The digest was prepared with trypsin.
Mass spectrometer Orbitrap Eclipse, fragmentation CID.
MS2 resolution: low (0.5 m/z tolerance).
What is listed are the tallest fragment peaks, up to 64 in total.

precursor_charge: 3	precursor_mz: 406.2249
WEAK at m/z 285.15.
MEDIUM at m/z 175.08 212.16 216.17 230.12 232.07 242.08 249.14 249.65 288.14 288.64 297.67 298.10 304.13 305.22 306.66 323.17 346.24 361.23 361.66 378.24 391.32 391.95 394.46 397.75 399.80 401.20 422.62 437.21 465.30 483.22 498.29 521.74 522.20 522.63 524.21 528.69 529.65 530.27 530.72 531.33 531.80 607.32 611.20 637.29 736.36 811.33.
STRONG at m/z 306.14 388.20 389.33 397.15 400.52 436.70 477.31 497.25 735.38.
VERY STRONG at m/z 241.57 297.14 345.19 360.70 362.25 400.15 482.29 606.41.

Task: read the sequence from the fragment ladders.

Precursor at m/z 406.2249 and 3+, hence neutral mass 1215.653 Da.

The y ions, taken from the C-terminus, build up from water plus a proton (19.018):
y1 175.08: +156.06 = R
y2 288.14: +113.06 = L/I
y3 345.19: +57.05 = G
y4 482.29: +137.10 = H
y5 611.20: +128.91 = E
y7 811.33: +200.13 = a mass that would fit A + E, or L/I + S, or T + V
MH+ exceeds the last y ion by 405.33, corresponding to T with the terminal +304.21

b series, N-terminal end first, starting from the mass of a proton (1.007):
b2 477.31: +476.30 = a mass that would fit A + T, or D + G, after taking off the terminal +304.21
b3 606.41: +129.10 = E
b4 735.38: +128.97 = E

Joining the ladders at b 477.31 and y 811.33: 70.97 = A

The peptide assignment is (+304.21)-TAEEHGLR, for which the calculated mass is 1215.653 Da. The masses do not tell L from I, so that choice is not read from the ladders.

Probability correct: 0.99
Ions assigned: {"y(3)": 345.19, "b(3)": 606.41, "p-18(3+)": 400.15, "y(4)(2+)": 241.57, "y(4)": 482.29, "b(5)(2+)": 436.70, "y(5)(2+)": 306.14, "b(4)": 735.38, "b(2)": 477.31, "a(1)": 378.24, "b(6)(2+) or y(4)-17": 465.30, "y(2)": 288.14, "b(7)(2+)": 521.74, "b(3) isotope": 607.32, "y(1)": 175.08, "y(5)": 611.20, "y(4) isotope": 483.22, "b(4) isotope": 736.36, "y(7)": 811.33}